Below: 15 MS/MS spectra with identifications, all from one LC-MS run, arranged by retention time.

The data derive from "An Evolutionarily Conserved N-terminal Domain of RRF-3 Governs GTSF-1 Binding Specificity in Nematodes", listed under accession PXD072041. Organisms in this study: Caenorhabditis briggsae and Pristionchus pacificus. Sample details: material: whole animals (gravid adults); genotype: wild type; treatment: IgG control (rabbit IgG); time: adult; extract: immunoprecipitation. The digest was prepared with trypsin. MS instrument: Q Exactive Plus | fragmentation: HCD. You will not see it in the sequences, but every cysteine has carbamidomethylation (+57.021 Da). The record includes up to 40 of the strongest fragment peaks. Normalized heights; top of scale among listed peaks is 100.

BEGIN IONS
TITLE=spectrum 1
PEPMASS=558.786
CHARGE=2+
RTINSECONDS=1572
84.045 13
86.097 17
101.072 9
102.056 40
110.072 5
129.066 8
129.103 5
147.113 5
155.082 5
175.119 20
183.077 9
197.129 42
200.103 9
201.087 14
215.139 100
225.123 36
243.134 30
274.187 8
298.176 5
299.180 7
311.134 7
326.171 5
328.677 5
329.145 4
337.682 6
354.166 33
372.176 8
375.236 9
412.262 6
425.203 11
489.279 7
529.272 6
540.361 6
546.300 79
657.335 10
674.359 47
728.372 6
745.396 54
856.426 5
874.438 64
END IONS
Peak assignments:
y1 +R: 175.119
y2 +V: 274.187
y3 +T: 375.236
y4 +N: 489.279
y5 +G: 546.300
y6 +Q: 674.359
y6++: 337.682
y7 +A: 745.396
y8 +E: 874.438
b2 +EI: 243.134
b3 +E: 372.176
y5-NH3: 529.272
y6-NH3: 657.335
y6-H2O++: 328.677
y7-NH3: 728.372
y8-H2O: 856.426
b2-H2O: 225.123
b3-H2O: 354.166
b4-H2O: 425.203
a1: 102.056
a2: 215.139
internal EA-H2O: 183.077
internal AQ: 200.103
internal EA: 201.087
internal EAQ-H2O: 311.134
internal EAQ: 329.145
E-H2O immonium: 84.045
L/I immonium: 86.097
Q immonium: 101.072
What it could be:
* EIEAQGNTVR - almost certain
Formula: C45H77N15O18
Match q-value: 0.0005
From protein: Glutamyl-tRNA synthetase (WBGene00281812, A0A2A6BUB6)

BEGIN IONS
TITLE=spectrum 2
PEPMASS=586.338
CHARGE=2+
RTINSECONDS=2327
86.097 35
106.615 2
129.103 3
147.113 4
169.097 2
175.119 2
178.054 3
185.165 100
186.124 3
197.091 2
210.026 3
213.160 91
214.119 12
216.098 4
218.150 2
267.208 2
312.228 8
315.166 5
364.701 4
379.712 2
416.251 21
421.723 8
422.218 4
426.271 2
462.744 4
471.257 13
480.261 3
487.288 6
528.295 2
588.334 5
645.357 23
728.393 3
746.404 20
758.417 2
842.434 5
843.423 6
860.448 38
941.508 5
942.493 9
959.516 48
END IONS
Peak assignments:
y1 +K: 147.113
y2 +A: 218.150
y4 +PT: 416.251
y5 +A: 487.288
y6 +T: 588.334
y7 +G: 645.357
y8 +T: 746.404
y9 +N: 860.448
y10 +V: 959.516
y10++: 480.261
b2 +VI: 213.160
b3 +V: 312.228
b4 +N: 426.271
y1-H2O: 129.103
y8-H2O: 728.393
y8-H2O++: 364.701
y9-H2O: 842.434
y9-NH3: 843.423
y9-H2O++: 421.723
y9-NH3++: 422.218
y10-H2O: 941.508
y10-NH3: 942.493
y10-H2O++: 471.257
y11-NH3++: 528.295
a2: 185.165
internal AP: 169.097
internal VN-CO: 186.124
internal VN: 214.119
internal NT: 216.098
internal VNT: 315.166
L/I immonium: 86.097
What it could be:
* VIVNTGTAPTAK - almost certain
Formula: C51H90N14O17
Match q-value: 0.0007
From protein: Basement membrane-specific heparan sulfate proteoglycan core protein (WBGene00099475, A0A8R1YA67)

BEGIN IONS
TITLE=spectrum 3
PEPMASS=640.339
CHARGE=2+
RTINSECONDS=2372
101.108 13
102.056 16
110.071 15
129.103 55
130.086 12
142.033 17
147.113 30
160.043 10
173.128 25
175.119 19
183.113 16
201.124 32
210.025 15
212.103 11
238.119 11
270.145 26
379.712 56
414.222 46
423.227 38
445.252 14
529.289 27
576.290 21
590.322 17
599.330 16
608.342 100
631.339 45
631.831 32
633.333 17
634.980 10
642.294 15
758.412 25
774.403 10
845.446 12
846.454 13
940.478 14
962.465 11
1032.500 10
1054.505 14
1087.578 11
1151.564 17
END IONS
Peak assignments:
y1 +K: 147.113
y8: 940.478
y9 +N: 1054.505
y10 +P: 1151.564
y10++: 576.290
b9: 1032.500
y1-H2O: 129.103
y1-NH3: 130.086
y10-CH4SO: 1087.578
a1: 101.108
parent-H2O++: 631.339
parent-NH3++: 631.831
E immonium: 102.056
What it could be:
* KPNFVVEM(ox)ATK - almost certain
Formula: C57H94N14O17S
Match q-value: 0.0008
From protein: Imp-2 (WBGene00106323, A0A2A6BWN5)

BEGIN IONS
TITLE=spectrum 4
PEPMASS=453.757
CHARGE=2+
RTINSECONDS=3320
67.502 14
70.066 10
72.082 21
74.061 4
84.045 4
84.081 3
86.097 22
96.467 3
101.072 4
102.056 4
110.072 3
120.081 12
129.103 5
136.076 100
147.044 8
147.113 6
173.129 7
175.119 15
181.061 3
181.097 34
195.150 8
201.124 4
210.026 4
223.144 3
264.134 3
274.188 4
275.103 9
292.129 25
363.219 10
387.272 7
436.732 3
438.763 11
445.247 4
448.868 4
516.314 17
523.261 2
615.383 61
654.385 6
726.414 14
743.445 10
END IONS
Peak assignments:
y1 +R: 175.119
y2 +V: 274.188
y3 +L: 387.272
y4 +E: 516.314
y5 +V: 615.383
y6 +Q: 743.445
b2 +YQ: 292.129
y6-NH3: 726.414
y6-H2O++: 363.219
b2-NH3: 275.103
a2: 264.134
parent-NH3++: 445.247
V immonium: 72.082
E-H2O immonium: 84.045
L/I immonium: 86.097
Q immonium: 101.072
E immonium: 102.056
Y immonium: 136.076
What it could be:
* YQVELVR - almost certain
Formula: C41H67N11O12
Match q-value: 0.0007
From protein: Inosine-5'-monophosphate dehydrogenase (WBGene00095074, A0A2A6CAQ1)

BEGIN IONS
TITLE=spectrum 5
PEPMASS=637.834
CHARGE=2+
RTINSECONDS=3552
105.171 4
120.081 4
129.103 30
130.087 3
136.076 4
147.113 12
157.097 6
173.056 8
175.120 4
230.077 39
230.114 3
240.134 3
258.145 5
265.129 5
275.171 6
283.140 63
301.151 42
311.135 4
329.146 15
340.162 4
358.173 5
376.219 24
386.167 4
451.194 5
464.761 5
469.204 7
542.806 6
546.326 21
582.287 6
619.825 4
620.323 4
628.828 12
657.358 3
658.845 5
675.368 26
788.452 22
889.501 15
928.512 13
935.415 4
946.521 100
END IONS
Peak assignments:
y1 +K: 147.113
y2 +Q: 275.171
y3 +T: 376.219
y5 +GI: 546.326
y6 +E: 675.368
y7 +I: 788.452
y8 +T: 889.501
y9 +G: 946.521
b2 +GD: 173.056
b3 +G: 230.077
b4 +V: 329.146
b5 +G: 386.167
y1-H2O: 129.103
y1-NH3: 130.087
y2-NH3: 258.145
y6-H2O: 657.358
y9-H2O: 928.512
y9-H2O++: 464.761
y11-H2O++: 542.806
b4-H2O: 311.135
b6-H2O: 469.204
b7-H2O: 582.287
a4: 301.151
a5: 358.173
parent-H2O++: 628.828
internal GV: 157.097
internal TQ: 230.114
What it could be:
* GDGVGTIEGITQK - almost certain
Formula: C53H91N15O21
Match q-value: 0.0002
From protein: Aamy domain-containing protein (WBGene00100383, A0A454Y294)

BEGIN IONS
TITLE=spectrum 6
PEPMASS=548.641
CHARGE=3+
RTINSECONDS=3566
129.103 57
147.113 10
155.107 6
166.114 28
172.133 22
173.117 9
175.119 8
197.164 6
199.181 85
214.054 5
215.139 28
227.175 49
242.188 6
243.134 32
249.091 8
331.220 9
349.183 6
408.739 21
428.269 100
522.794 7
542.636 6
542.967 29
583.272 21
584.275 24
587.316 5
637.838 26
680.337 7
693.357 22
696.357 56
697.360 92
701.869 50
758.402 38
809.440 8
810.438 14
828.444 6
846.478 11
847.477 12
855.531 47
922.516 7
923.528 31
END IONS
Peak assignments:
y1 +R: 175.119
y2 +R: 331.220
y2++: 166.114
y7++: 408.739
y9++ +ID: 522.794
y10++ +E: 587.316
y11++ +T: 637.838
y12++ +Q: 701.869
y13++ +L: 758.402
b2 +KL: 242.188
b7: 828.444
y4-H2O++: 243.134
y12-NH3++: 693.357
b7-H2O: 810.438
parent-H2O+++: 542.636
parent-NH3+++: 542.967
What it could be:
* KLQTEIDTVIGDRR - almost certain
Formula: C69H122N22O24
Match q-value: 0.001
From protein: Cytochrome P450 (WBGene00115644, A0A2A6BLK1)

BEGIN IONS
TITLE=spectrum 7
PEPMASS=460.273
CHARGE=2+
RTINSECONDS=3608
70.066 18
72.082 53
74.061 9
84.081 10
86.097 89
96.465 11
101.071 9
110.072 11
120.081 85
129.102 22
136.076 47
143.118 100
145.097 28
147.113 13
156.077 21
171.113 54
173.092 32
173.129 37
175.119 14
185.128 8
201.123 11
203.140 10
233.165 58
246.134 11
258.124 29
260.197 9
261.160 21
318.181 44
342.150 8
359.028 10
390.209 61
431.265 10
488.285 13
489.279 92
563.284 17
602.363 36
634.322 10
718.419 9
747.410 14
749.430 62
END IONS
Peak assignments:
y1 +R: 175.119
y4 +GAS: 390.209
y5 +V: 489.279
y6 +I: 602.363
y7 +F: 749.430
b2 +AV: 171.113
b3 +F: 318.181
b4 +I: 431.265
a2: 143.118
internal FI-CO: 233.165
internal FI: 261.160
V immonium: 72.082
L/I immonium: 86.097
F immonium: 120.081
What it could be:
* AVFIVGASR - almost certain
Formula: C42H70N12O11
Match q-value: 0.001
From protein: Uncharacterized protein (WBGene00099611, A0A8R1YBW2)

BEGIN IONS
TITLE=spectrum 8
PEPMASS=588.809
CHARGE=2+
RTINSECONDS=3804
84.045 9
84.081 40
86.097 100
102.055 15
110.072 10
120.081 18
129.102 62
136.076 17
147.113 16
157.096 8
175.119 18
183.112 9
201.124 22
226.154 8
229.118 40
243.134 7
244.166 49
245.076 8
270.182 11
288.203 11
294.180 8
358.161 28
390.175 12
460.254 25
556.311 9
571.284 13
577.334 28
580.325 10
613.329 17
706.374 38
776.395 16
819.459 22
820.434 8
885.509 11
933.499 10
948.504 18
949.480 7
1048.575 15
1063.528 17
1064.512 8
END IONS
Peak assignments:
y1 +R: 175.119
y5: 577.334
y6 +E: 706.374
y7 +L: 819.459
y8 +E: 948.504
y9 +D: 1063.528
b2 +LD: 229.118
b3 +E: 358.161
a2: 201.124
internal EL: 243.134
internal DE: 245.076
E-H2O immonium: 84.045
L/I immonium: 86.097
E immonium: 102.055
What it could be:
* LDELESTLTR - almost certain
Formula: C49H85N13O20
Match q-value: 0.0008
From protein: histidine--tRNA ligase (WBGene00106741, A0A2A6CBX5)

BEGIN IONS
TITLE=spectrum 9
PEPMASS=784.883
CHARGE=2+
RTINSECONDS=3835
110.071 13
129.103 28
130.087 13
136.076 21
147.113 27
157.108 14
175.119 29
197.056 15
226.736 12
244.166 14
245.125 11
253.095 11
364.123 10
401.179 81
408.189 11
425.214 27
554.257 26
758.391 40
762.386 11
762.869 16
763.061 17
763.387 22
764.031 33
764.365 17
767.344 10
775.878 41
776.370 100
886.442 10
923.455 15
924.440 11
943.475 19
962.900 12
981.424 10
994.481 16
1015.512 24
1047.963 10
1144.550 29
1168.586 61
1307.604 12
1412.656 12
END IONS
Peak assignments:
y1 +R: 175.119
y3 +YS: 425.214
y4 +E: 554.257
y10: 1168.586
y12 +ED: 1412.656
b3 +RED: 401.179
b9: 1015.512
b10 +E: 1144.550
b11 +Y: 1307.604
y1-H2O: 157.108
y2-NH3: 245.125
y3-NH3: 408.189
parent-H2O++: 775.878
parent-NH3++: 776.370
Y immonium: 136.076
What it could be:
* REDSITALEEYSR - almost certain
Formula: C65H105N19O26
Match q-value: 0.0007

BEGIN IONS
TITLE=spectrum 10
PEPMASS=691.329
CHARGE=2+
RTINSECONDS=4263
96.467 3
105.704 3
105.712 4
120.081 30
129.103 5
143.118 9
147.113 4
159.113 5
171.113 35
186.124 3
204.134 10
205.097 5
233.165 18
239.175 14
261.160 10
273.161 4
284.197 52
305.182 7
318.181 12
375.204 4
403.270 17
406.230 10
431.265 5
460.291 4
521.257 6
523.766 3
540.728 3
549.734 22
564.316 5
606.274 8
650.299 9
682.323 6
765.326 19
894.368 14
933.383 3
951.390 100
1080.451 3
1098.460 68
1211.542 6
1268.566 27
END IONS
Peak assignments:
y1 +K: 147.113
y2 +G: 204.134
y3 +T: 305.182
y4 +T: 406.230
y5 +D: 521.257
y6 +E: 650.299
y7 +D: 765.326
y8 +E: 894.368
y9 +G: 951.390
y10 +F: 1098.460
y10++: 549.734
y11 +L: 1211.542
y11++: 606.274
y12 +G: 1268.566
b2 +IG: 171.113
b3 +L: 284.197
b4 +F: 431.265
y1-H2O: 129.103
y2-H2O: 186.124
y9-H2O: 933.383
y10-H2O: 1080.451
y10-H2O++: 540.728
a2: 143.118
a4: 403.270
parent-H2O++: 682.323
internal FG: 205.097
internal LF-CO: 233.165
internal LF: 261.160
internal GLF: 318.181
internal GLFG: 375.204
F immonium: 120.081
What it could be:
* IGLFGEDEDTTGK - almost certain
Formula: C59H92N14O24
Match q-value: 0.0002
From protein: Calcium-transporting ATPase (WBGene00275943, A0A2A6BBJ4)

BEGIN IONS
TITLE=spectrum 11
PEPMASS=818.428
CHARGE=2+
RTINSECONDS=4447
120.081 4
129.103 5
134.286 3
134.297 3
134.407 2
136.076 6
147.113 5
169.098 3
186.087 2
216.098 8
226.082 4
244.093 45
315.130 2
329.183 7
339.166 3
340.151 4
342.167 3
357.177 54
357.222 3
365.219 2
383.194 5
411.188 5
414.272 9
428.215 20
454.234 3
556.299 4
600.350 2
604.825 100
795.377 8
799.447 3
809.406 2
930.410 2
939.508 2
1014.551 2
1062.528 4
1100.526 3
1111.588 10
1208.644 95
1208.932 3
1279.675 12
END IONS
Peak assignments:
y1 +K: 147.113
y4 +PAV: 414.272
y5 +W: 600.350
y7 +AQ: 799.447
y10 +PSQ: 1111.588
y10++: 556.299
y11 +P: 1208.644
y11++: 604.825
y12 +A: 1279.675
b2 +NE: 244.093
b3 +L: 357.177
b4 +A: 428.215
y1-H2O: 129.103
b2-H2O: 226.082
b3-H2O: 339.166
b3-NH3: 340.151
b4-NH3: 411.188
a2: 216.098
a3: 329.183
internal AP: 169.098
What it could be:
* NELAPPSQAQWPAVK - almost certain
Formula: C74H114N20O22
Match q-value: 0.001
From protein: Asg-2 (WBGene00108326, A0A454XMT6)

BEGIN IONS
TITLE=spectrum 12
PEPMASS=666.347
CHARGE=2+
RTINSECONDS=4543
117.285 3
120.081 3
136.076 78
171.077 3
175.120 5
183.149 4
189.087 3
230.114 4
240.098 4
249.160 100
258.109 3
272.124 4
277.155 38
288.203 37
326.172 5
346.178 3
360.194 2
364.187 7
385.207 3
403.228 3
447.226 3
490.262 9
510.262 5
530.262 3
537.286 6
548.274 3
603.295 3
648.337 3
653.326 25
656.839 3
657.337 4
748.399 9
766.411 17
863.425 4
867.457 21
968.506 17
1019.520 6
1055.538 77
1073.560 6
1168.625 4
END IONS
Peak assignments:
y1 +R: 175.120
y2 +I: 288.203
y3 +D: 403.228
y4 +S: 490.262
y5 +Y: 653.326
y6 +L: 766.411
y7 +T: 867.457
y8 +T: 968.506
y9 +S: 1055.538
y10 +L: 1168.625
b2 +YL: 277.155
b3 +S: 364.187
y6-H2O: 748.399
b3-H2O: 346.178
b4-H2O: 447.226
b5-H2O: 548.274
a2: 249.160
parent-H2O++: 657.337
internal ST-H2O: 171.077
internal ST: 189.087
Y immonium: 136.076
What it could be:
* YLSTTLYSDIR - almost certain
Formula: C60H94N14O20
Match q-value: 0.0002
From protein: Cysteine synthase (WBGene00098733, A0A2A6B6X3)

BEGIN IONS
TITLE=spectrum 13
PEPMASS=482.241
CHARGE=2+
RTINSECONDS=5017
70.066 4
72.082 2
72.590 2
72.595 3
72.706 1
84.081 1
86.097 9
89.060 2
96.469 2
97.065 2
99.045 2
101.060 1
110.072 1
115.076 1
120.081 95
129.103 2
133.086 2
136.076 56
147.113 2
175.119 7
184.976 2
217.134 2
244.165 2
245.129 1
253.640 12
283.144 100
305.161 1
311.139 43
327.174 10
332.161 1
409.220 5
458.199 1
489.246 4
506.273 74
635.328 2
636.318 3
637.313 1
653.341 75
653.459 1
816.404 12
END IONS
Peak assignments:
y1 +R: 175.119
y3 +SF: 409.220
y4 +P: 506.273
y4++: 253.640
y5 +F: 653.341
y5++: 327.174
y6 +Y: 816.404
b2 +FY: 311.139
y2-NH3: 305.161
y4-NH3: 489.246
y4-NH3++: 245.129
y5-H2O: 635.328
y5-NH3: 636.318
a2: 283.144
internal FPS: 332.161
P immonium: 70.066
F immonium: 120.081
Y immonium: 136.076
What it could be:
* FYFPSFR - almost certain
Formula: C50H62N10O10
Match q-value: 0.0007

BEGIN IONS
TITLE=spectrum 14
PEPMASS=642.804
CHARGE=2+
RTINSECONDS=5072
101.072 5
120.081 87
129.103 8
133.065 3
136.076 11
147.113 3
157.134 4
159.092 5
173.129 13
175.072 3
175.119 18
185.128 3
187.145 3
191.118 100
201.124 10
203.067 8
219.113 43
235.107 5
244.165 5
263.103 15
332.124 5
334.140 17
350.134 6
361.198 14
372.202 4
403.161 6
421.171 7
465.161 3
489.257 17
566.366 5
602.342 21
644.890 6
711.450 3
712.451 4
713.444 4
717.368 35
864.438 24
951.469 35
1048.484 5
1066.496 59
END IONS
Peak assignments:
y1 +R: 175.119
y2 +W: 361.198
y3 +Q: 489.257
y4 +I: 602.342
y5 +D: 717.368
y6 +F: 864.438
y7 +S: 951.469
y8 +D: 1066.496
b2 +AF: 219.113
b3 +D: 334.140
b4 +S: 421.171
y8-H2O: 1048.484
b4-H2O: 403.161
a2: 191.118
internal DS-CO: 175.072
internal DS: 203.067
internal SF: 235.107
internal FD: 263.103
internal FDS-H2O: 332.124
internal FDS: 350.134
internal DSFD: 465.161
Q immonium: 101.072
F immonium: 120.081
W immonium: 159.092
What it could be:
* AFDSFDIQWR - almost certain
Formula: C60H81N15O17
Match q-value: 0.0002
From protein: Lam-3 (WBGene00109058, A0A2A6BM23)

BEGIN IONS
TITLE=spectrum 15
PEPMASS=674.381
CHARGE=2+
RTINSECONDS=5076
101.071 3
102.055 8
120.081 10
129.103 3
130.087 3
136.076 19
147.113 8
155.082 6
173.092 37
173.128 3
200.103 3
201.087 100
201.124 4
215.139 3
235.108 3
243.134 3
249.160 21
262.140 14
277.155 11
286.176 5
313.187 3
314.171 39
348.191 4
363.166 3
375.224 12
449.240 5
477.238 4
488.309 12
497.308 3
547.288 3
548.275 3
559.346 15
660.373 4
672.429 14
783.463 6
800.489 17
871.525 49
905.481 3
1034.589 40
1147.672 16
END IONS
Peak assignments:
y1 +K: 147.113
y2 +D: 262.140
y3 +L: 375.224
y4 +L: 488.309
y5 +A: 559.346
y6 +L: 672.429
y7 +Q: 800.489
y8 +A: 871.525
y9 +Y: 1034.589
y10 +L: 1147.672
b2 +AE: 201.087
b3 +L: 314.171
b4 +Y: 477.238
b5 +A: 548.275
y1-H2O: 129.103
y1-NH3: 130.087
y7-NH3: 783.463
a2: 173.092
a3: 286.176
a4: 449.240
internal AQ: 200.103
internal EL-CO: 215.139
internal YA: 235.108
internal EL: 243.134
internal LY-CO: 249.160
internal LY: 277.155
internal AQL: 313.187
internal LYA: 348.191
internal YAQ: 363.166
Q immonium: 101.071
E immonium: 102.055
Y immonium: 136.076
What it could be:
* AELYAQLALLDK - almost certain
Formula: C62H102N14O19
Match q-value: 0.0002
From protein: eEF-1B gamma (WBGene00099931, A0A2A6CSP6)